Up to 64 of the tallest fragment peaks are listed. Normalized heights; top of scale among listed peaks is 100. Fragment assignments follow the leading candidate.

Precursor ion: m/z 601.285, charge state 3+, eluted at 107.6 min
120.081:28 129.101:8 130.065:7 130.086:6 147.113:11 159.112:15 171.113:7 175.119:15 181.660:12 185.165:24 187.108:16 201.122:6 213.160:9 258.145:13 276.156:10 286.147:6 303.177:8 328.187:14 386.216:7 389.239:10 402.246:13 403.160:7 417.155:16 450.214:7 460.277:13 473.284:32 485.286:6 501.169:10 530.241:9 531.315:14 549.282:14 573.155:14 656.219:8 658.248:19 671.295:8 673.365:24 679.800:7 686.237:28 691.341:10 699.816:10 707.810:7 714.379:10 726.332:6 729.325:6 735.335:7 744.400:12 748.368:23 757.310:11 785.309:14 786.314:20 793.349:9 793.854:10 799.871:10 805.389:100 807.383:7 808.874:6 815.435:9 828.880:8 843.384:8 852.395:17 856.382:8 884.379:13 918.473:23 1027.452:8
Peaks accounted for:
Imm-F	120.081
y1-18	129.101
y1-17	130.086
y1	147.113
a2	159.112
LG internal	171.113
LV-28 internal	185.165
b2	187.108
LV internal	213.160
y2-18	258.145
y2	276.156
y3	389.239
y4	460.277
y5	531.315
b5	573.155
b6	686.237
y6	691.341
y14-17^2+	726.332
y7	748.368
a7	757.310
b7	785.309
y8	805.389
y16-17^2+	843.384
a8	856.382
b8	884.379
y9	918.473
Leading candidate: VSFADLVVLGGC[Carbamidomethyl]AAIEK + an iron(III) ion in place of three protons (+52.911 Da) (site open) (prob. 0.90)
Source protein: Catalase-peroxidase (katG, P9WIE5)

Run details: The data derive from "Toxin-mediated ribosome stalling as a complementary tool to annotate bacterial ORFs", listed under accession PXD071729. Source species: Mycobacterium tuberculosis H37Rv. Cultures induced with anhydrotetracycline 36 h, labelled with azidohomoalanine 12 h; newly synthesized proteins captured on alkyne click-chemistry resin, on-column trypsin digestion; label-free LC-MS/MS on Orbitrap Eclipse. Proteins were subjected to digestion with trypsin. MS/MS acquired on Orbitrap Eclipse.